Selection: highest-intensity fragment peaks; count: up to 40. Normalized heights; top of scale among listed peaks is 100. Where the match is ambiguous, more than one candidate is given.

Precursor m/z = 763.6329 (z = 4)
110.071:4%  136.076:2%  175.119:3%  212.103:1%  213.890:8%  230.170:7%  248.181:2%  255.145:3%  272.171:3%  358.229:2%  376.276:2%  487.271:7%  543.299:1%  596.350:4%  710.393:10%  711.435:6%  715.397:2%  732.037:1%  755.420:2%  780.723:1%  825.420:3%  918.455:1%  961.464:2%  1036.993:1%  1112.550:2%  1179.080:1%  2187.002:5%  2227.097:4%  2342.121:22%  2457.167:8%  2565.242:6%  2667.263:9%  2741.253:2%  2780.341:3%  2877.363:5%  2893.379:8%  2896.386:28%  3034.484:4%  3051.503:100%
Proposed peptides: {"[TMT6plex]-SPGEPQETC[Carbamidomethyl]SGTEVERPRQTGPGLPR": "low"}
Fragment assignments: [(175.12, "y1"), (272.17, "y2"), (596.35, "y6"), (2667.26, "b23"), (2780.34, "b24"), (255.15, "y2-NH3"), (3051.50, "prec"), (230.17, "tag ion")]

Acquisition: Origin (species): Homo sapiens. Experimental condition: material: esophageal biopsy; multiplexed: Barrett's esophagus, paired adjacent normal and non-Barrett's control biopsies. Peptides were produced with trypsin as the protease. Instrument = Q Exactive HF-X. The peak lists were processed by MaxQuant, which moves fragments of known charge to their 1+ m/z.